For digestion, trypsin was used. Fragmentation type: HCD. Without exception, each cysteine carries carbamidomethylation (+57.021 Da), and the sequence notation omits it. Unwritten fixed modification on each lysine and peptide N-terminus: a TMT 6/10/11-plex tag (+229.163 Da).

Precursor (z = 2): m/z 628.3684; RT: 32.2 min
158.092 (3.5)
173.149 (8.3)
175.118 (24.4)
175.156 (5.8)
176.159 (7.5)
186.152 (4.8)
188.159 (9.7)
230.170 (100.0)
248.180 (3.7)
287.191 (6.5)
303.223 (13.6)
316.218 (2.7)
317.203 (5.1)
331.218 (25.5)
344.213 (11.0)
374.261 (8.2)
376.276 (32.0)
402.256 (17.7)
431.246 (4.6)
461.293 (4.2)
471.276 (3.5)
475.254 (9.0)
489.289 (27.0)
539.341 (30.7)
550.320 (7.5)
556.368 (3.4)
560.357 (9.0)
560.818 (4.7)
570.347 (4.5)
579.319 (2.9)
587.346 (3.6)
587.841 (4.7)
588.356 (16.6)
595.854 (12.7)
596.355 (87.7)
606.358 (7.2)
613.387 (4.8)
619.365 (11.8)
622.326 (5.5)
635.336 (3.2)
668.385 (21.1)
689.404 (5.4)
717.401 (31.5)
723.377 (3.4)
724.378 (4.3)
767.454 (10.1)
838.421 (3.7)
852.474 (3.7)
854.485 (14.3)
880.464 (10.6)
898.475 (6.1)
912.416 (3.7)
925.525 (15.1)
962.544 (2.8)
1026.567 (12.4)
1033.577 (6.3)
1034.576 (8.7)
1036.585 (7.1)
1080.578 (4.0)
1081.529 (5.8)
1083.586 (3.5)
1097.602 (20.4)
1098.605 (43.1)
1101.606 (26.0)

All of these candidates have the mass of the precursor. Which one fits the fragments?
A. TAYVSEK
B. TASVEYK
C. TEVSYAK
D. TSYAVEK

B

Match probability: 99%
Explained peaks:
- 230.17: tag ion
- 303.22: a1
- 331.22: b1
- 374.26: a2
- 376.28: y1
- 402.26: b2
- 461.29: a3
- 471.28: b3-H2O
- 489.29: b3
- 539.34: y2
- 570.35: b4-H2O
- 588.36: b4
- 619.37: precursor-H2O²⁺
- 668.39: y3
- 689.40: a5
- 717.40: b5
- 767.45: y4
- 852.47: a6
- 854.49: y5
- 880.46: b6
- 925.53: y6